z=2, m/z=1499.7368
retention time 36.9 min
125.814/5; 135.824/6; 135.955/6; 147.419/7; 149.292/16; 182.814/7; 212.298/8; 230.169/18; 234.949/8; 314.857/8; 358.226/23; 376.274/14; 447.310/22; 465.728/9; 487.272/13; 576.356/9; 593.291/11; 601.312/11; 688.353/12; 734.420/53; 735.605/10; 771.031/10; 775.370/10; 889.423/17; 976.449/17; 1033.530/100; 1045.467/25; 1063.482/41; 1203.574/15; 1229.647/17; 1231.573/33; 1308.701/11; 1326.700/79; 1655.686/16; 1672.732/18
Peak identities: 376.27 = y1; 447.31 = y2; 576.36 = y3; 734.42 = y5; 1033.53 = y8; 1229.65 = y10; 1326.70 = y11; 358.23 = b1; 487.27 = b2; 601.31 = b3; 688.35 = b4; 775.37 = b5; 889.42 = b6; 976.45 = b7; 1063.48 = b8; 1231.57 = b10; 1672.73 = b14; 1308.70 = y11-18; 1045.47 = b8-18; 1203.57 = a10; 593.29 = internal PPVPSD; 230.17 = tag ion
Candidates, best first:
1) (+229.16)-QENSSNSSPAPETNPPVPSDGTEAK(+229.16) (prob. 99%)
PTMs: a TMT 6/10/11-plex tag on the N-terminus and a TMT 6/10/11-plex tag on K25; Elemental formula: C119[13C]8H202N32[15N]2O49; Error: +0.7 ppm; Share of listed intensity explained: 83%; Bond coverage: 16 of 24; Species: Mus musculus; Order not fixed by the main ion series: P9-A10, P11-N14, P16-V17, P18-D20, G21-T22

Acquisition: Species in the dataset: Homo sapiens and Mus musculus. The study identifies ubiquitination substrates of the E3 ligase TRIM2 with ubiquitin-specific proximity labelling and TMT proteomics in transfected HEK293-T cells, maps TMEM106B ubiquitination sites and interactors, and profiles the full proteome of wild type versus TRIM2/TRIM3 double knockout mouse stem cell-derived neurons. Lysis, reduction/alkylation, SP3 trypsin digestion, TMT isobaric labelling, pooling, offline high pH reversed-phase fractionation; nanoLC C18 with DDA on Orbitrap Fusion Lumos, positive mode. Experimental condition: method: TMT isobaric labelling, high pH reversed-phase fractionation, nanoLC-MS/MS DDA; fraction: fraction 3. Digestion was done with trypsin. Tandem mass spectra were obtained by HCD.